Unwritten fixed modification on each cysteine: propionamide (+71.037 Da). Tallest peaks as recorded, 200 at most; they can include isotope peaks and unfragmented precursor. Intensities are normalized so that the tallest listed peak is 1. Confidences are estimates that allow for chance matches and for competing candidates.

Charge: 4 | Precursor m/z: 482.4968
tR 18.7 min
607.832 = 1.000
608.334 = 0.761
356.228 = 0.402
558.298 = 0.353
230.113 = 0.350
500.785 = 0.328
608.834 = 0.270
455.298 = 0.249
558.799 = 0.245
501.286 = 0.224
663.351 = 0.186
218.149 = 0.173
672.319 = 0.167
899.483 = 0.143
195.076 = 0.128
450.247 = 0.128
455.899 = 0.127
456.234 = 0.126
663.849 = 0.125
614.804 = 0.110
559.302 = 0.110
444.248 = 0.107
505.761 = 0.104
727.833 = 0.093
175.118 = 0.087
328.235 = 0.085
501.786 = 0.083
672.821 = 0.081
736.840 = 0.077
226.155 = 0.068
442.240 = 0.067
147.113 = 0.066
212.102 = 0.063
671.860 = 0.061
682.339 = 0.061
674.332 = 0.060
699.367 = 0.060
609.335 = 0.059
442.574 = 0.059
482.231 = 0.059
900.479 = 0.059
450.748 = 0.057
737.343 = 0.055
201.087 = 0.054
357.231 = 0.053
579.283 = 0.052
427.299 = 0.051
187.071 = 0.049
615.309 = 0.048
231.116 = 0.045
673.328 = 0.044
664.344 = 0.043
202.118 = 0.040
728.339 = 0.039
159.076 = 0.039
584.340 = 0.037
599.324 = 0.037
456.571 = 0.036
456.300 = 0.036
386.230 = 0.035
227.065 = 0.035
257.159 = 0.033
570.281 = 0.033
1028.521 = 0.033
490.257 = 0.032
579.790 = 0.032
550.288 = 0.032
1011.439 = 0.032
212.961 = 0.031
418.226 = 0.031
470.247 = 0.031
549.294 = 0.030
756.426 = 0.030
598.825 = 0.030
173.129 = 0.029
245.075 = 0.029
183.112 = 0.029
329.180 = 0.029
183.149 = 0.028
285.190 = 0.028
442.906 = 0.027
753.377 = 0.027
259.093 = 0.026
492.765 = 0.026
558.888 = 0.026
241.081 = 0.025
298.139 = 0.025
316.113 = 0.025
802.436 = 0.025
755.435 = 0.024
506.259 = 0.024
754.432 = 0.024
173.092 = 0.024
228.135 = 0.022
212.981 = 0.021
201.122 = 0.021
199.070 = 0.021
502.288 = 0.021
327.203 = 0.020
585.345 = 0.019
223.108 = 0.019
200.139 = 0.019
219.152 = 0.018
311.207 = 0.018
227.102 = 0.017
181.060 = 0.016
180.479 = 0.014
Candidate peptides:
1. KGAVVEDAEEPKTEPEAK: confident
Mods: none | Chemical formula: C82H135N21O32 | Calculated monoisotopic mass: 1925.9582 Da | Mass error: -0.1 ppm | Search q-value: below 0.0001 | Observed mass: 1925.958 Da
Fragment ions: y1 (147.113); y2 (218.149); y4 (444.248); y6 (674.332); y7 (802.436); y8 (899.483); y8(2+) (450.247); y9 (1028.521); y10(2+) (579.283); y11(2+) (614.804); y12(2+) (672.319); y13(2+) (736.840); b3 (257.159); b4 (356.228); b5 (455.298); b6 (584.340); b7 (699.367); y2-H2O (200.139); y2-NH3 (201.122); y3-H2O (329.180); y9-H2O(2+) (505.761); y10-H2O(2+) (570.281); y13-H2O(2+) (727.833); b7-NH3 (682.339); b8-NH3 (753.377); a4 (328.235); a5 (427.299); internal-GAV (228.135); internal-PEA (298.139); internal-EDA (316.113); internal-PKT (327.203); y2 iso1 (219.152); b4 iso1 (357.231); y8(2+) iso1 (450.748); b5 iso1 (456.300); y9-H2O(2+) iso1 (506.259); b6 iso1 (585.345); y11(2+) iso1 (615.309); y12(2+) iso1 (672.821); y12(2+) iso2 (673.328); y13-H2O(2+) iso1 (728.339); y13(2+) iso1 (737.343); y8 iso1 (900.479)

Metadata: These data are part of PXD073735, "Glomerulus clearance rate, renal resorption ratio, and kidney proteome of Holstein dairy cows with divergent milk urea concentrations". Species of origin: Bos taurus. Recorded for this sample: strain: German Holstein; material: kidney cortex and medulla; medium: total mixed ration, 15% crude protein. Proteolysis was carried out with trypsin. Spectra from Q Exactive HF.